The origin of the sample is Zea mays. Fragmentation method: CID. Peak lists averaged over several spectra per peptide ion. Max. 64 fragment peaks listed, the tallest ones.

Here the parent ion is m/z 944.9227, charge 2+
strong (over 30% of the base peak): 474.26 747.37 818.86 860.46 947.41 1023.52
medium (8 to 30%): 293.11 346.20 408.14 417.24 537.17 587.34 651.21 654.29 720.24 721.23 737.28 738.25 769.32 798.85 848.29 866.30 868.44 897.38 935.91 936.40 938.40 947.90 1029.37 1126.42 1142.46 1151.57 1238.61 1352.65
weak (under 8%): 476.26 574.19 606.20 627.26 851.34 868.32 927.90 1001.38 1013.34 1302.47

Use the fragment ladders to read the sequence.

Precursor: m/z 944.9227; charge: 2+; neutral mass: 1887.831 Da.

y ladder from the C-terminus, baseline water + proton = 19.018:
y(n) 346.20: +327.18 = an open gap
y(n) 417.24: +71.04 = A
y(n) 474.26: +57.02 = G
y(n) 587.34: +113.08 = L/I
y(n) 747.37: +160.03 = tentatively C + G, order unknown
y(n) 860.46: +113.09 = L/I
y(n) 1023.52: +163.06 = Y
y(n) 1151.57: +128.05 = Q
y(n) 1238.61: +87.04 = S
y(n) 1352.65: +114.04 = N
Gap from the last y ion to MH+: 536.19 = an open gap

b ions, from the N-terminus, starting at a proton (1.007):
b2 293.11: +292.10 = tentatively E + Y, order unknown
b3 408.14: +115.03 = D
b4 537.17: +129.03 = E
b5 651.21: +114.04 = N
b6 738.25: +87.04 = S
b7 866.30: +128.05 = Q
b8 1029.37: +163.07 = Y
b9 1142.46: +113.09 = L/I
b(n) 1302.47: +160.01 = an open gap

These singly charged ions give only part of the sequence: [292.10]DENSQYL[160.01]LGA[327.18]. Read L as L or I.

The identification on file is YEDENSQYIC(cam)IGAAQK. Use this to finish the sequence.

292.10 Da is YE, whose residues add up to 292.106.
160.01 Da is C(cam), whose residues add up to 160.031.
327.18 Da is AQK, whose residues add up to 327.191.
Its calculated mass is 1887.831 Da, and the precursor gives 1887.831.

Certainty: 99%
Peak identities: 747.37 -> y7, 474.26 -> y5, 860.46 -> y8, 1023.52 -> y9, 936.40 -> precursor-NH3(2+), 587.34 -> y6, 866.30 -> b7, 651.21 -> b5, 1151.57 -> y10, 935.91 -> precursor-H2O(2+), 537.17 -> b4, 1029.37 -> b8, 346.20 -> y3, 1238.61 -> y11, 721.23 -> b6-NH3, 408.14 -> b3, 848.29 -> b7-H2O, 417.24 -> y4, 738.25 -> b6, 293.11 -> b2, 1142.46 -> b9, 798.85 -> y14(2+), 720.24 -> b6-H2O, 1352.65 -> y12, 1302.47 -> b10, 1001.38 -> a8